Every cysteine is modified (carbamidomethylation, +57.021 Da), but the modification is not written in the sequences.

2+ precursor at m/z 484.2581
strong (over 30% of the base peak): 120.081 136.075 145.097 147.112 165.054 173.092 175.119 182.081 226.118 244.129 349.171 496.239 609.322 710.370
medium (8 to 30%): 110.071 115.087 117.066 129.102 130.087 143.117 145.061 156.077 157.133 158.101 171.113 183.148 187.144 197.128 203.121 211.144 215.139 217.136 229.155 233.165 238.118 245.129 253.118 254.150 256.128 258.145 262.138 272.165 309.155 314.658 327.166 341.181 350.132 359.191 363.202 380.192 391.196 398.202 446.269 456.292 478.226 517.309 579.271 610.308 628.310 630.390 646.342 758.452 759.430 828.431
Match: SGLTIFSDK
Estimated probability: 99%
PTMs: none
Elemental formula: C43H70N10O15
Calculated monoisotopic mass: 966.5022 Da
Share of listed intensity explained: 34%
Backbone bonds with an ion: 7 of 8
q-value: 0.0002
Observed mass: 966.502 Da
Ion assignments: [(496.24, "y4"), (710.37, "y6"), (120.08, "F immonium"), (349.17, "y3"), (244.13, "y2-H2O"), (147.11, "y1"), (609.32, "y5"), (129.10, "y1-H2O"), (262.14, "y2"), (341.18, "b4-H2O"), (130.09, "y1-NH3"), (145.06, "b2"), (359.19, "b4"), (117.07, "a2"), (258.15, "b3"), (478.23, "y4-H2O"), (350.13, "internal-FSD")]

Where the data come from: The peptides result from digestion with trypsin. Peptides were fragmented with HCD and the spectra were recorded on Q Exactive.